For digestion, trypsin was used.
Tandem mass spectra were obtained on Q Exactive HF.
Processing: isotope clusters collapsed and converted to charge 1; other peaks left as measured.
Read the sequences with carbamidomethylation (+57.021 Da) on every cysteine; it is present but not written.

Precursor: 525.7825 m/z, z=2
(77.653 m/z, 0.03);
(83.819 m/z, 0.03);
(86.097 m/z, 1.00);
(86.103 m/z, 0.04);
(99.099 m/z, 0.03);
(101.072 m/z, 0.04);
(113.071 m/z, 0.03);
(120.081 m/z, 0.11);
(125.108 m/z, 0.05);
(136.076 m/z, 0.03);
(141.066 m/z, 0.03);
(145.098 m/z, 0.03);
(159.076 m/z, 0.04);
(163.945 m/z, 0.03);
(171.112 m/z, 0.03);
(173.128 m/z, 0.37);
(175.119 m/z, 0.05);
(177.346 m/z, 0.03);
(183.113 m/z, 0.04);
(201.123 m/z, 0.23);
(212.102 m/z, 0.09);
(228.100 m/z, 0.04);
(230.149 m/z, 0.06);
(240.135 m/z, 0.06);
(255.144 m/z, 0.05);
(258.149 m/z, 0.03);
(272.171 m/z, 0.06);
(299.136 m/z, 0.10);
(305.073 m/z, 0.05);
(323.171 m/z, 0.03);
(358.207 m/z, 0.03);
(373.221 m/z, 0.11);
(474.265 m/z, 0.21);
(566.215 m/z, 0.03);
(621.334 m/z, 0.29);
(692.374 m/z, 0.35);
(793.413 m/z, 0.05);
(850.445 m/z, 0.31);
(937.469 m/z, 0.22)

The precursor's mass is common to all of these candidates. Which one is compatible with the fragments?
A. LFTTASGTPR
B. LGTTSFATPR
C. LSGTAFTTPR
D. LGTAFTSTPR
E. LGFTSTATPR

Candidate C. Compare the matched b and y ions: 5 for A, 5 for B, 11 for C, 5 for D and 5 for E.

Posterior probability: 99%
Peak identities:
immonium L/I: 86.097
a2: 173.128
y6: 692.374
y8: 850.445
y5: 621.334
b2: 201.123
y9: 937.469
y4: 474.265
y3: 373.221
immonium F: 120.081
y2: 272.171
b3-H2O: 240.135
a3: 230.149
y1: 175.119
y7: 793.413
y2-NH3: 255.144
b2-H2O: 183.113
internal-GT: 159.076
b3: 258.149
internal-GT-H2O: 141.066